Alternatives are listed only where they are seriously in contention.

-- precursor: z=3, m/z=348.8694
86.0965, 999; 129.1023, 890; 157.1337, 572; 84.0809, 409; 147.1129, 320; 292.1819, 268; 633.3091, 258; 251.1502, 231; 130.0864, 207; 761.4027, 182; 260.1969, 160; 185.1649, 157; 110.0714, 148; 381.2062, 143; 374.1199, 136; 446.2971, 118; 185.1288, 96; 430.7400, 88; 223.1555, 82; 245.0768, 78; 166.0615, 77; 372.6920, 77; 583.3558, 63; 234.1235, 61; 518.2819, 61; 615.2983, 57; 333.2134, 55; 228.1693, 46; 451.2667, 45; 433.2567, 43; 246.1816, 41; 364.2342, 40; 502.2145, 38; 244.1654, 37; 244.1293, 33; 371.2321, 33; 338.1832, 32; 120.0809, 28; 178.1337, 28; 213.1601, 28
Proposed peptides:
* ALVKDEEIK [0.99]
Monoisotopic mass: 1043.5863 Da | Precursor error: +0.1 ppm | Matched intensity: 78% | Bond coverage: 6 of 8 | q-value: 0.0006 | Protein: Methionyl-tRNA formyltransferase (fmt, A0A7K1P195) | Neutral mass: 1043.586 Da | Residues whose order the peaks leave open: A1-L2
Matched peaks: 147.1129 [y1]; 260.1969 [y2]; 518.2819 [y4]; 633.3091 [y5]; 761.4027 [y6]; 381.2062 [y6²⁺]; 430.7400 [y7²⁺]; 185.1288 [b2]; 129.1023 [y1-H2O]; 130.0864 [y1-NH3]; 371.2321 [y3-H2O]; 615.2983 [y5-H2O]; 372.6920 [y6-NH3²⁺]; 157.1337 [a2]; 185.1649 [int. LV-CO]; 213.1601 [int. LV]; 228.1693 [int. VK]; 244.1293 [int. KD]; 245.0768 [int. DE]; 374.1199 [int. DEE]; 502.2145 [int. KDEE]; 84.0809 [imm K-NH3]; 86.0965 [imm L/I]

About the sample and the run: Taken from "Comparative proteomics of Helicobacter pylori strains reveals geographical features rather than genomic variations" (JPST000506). Sample details: organism: Helicobacter pylori. Enzyme used for proteolysis: trypsin.